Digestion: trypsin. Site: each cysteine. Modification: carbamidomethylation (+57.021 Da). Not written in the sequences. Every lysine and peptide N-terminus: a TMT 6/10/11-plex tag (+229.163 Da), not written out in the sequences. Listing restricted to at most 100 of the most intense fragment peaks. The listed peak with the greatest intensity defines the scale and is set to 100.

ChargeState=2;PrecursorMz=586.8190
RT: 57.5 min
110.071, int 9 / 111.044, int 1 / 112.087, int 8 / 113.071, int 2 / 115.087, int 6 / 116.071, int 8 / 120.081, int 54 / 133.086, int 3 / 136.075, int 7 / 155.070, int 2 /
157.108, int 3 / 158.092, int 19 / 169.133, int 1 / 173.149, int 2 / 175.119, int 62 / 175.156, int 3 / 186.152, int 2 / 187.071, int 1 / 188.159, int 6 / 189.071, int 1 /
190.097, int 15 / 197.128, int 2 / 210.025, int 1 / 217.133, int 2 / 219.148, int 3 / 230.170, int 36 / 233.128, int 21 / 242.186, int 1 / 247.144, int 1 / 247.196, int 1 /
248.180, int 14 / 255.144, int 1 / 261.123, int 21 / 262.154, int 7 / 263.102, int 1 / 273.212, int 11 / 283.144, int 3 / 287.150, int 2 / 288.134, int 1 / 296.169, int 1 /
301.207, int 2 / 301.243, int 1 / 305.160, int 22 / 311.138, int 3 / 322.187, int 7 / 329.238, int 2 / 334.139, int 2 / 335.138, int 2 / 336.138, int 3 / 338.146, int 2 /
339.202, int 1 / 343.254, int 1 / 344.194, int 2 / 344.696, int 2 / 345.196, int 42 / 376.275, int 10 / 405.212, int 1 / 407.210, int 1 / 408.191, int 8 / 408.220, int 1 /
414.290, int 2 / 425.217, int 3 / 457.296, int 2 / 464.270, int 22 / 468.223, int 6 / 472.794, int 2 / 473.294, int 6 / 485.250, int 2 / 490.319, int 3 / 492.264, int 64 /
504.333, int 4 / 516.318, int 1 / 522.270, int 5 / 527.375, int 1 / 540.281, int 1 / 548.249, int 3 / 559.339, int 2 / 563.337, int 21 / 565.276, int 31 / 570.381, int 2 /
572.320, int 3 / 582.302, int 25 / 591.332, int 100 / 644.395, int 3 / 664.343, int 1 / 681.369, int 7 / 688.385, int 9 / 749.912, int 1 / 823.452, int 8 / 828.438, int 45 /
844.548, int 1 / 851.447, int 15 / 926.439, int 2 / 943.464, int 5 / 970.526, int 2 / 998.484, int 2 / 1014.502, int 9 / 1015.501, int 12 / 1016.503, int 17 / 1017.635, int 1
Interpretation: DFVPYFR
Reliability: confident
Other contenders: none
Formula: C55[13C]4H82N11[15N]O13
Calculated mass: 1171.6229 Da
Matched intensity: 75%
Order not fixed by the main ion series: none
Peak labels:
  112.087 imm(R-NH3)
  120.081 imm(F)
  136.075 imm(Y)
  157.108 y1-H2O+
  158.092 y1-NH3+
  169.133 int VP-CO
  175.119 y1+
  197.128 int VP
  219.148 int FV-CO
  230.170 intact tag
  233.128 int PY-CO
  247.144 int FV
  261.123 int PY
  283.144 y4-NH3++
  305.160 y2-NH3+
  311.138 int YF
  322.187 y2+
  344.194 int FVP
  345.196 b1+
  408.191 int PYF
  464.270 a2+
  468.223 y3-NH3+
  485.250 y3+
  492.264 b2+
  563.337 a3+
  565.276 y4-NH3+
  582.302 y4+
  591.332 b3+
  664.343 y5-NH3+
  681.369 y5+
  688.385 b4+
  823.452 a5+
  828.438 y6+
  851.447 b5+